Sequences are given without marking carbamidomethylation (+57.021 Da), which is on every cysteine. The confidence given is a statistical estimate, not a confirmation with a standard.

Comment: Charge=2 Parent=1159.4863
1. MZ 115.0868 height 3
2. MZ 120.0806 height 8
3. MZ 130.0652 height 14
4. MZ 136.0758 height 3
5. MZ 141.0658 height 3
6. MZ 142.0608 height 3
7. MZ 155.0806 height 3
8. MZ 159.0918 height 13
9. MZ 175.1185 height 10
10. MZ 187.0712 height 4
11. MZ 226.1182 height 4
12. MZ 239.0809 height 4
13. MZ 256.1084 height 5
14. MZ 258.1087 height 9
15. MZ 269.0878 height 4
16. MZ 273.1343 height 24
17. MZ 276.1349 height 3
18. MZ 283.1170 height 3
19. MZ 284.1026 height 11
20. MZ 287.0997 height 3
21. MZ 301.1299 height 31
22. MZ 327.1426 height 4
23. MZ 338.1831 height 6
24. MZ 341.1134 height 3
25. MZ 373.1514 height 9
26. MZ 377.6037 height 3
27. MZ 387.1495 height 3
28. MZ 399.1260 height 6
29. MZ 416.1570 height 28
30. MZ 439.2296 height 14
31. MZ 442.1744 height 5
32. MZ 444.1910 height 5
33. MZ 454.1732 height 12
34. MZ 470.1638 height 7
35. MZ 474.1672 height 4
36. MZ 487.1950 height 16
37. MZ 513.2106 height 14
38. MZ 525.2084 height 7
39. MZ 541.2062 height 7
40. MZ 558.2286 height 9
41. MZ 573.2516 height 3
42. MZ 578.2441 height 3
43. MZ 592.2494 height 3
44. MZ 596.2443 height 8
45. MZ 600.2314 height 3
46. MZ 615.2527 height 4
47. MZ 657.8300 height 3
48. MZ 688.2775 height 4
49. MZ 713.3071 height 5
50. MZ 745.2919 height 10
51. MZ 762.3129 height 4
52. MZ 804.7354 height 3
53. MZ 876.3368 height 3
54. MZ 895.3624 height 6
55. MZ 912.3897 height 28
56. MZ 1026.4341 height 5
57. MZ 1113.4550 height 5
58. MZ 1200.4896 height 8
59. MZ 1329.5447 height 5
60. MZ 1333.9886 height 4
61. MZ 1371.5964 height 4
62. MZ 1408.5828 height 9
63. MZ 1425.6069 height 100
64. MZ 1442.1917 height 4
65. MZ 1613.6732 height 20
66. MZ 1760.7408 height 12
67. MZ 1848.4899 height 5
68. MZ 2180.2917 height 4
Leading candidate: NWDAAFGMPGASSNPCSETYR (prob. 99%)
Modified residues: only the fixed ones; Molecular formula: C98H140N28O34S2; Explained intensity: 76%; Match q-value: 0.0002; Stretches of unproven order: N1-W2, P9-A11, P15-E18
What each peak is:
- y1, 175.1185
- y2, 338.1831
- y3, 439.2296
- y7, 912.3897
- y8, 1026.4341
- y9, 1113.4550
- y10, 1200.4896
- y13, 1425.6069
- y13²⁺, 713.3071
- y15, 1613.6732
- y16, 1760.7408
- b2, 301.1299
- b3, 416.1570
- b4, 487.1950
- b5, 558.2286
- b7, 762.3129
- y7-NH3, 895.3624
- y13-NH3, 1408.5828
- b2-H2O, 283.1170
- b2-NH3, 284.1026
- b3-NH3, 399.1260
- b4-NH3, 470.1638
- b5-NH3, 541.2062
- b6-NH3, 688.2775
- b7-NH3, 745.2919
- b8-NH3, 876.3368
- a2, 273.1343
- internal PG, 155.0806
- internal DA, 187.0712
- internal PGA, 226.1182
- internal DAA, 258.1087
- internal AFG, 276.1349
- internal WDA, 373.1514
- internal WDAA, 444.1910
- internal PCSE, 474.1672
- immonium F, 120.0806
- immonium Y, 136.0758
- immonium W, 159.0918

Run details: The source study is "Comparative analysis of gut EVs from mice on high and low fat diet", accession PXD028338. Sample organism: Mus musculus. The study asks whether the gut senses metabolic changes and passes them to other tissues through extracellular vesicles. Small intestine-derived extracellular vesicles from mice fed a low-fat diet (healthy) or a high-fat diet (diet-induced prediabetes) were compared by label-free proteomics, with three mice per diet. Sample details: material: small intestine-derived extracellular vesicles; treatment: high-fat diet; extract: ultracentrifugation and sucrose cushion EV pellet. Cleavage enzyme: trypsin. Note that the instrument was Q Exactive HF.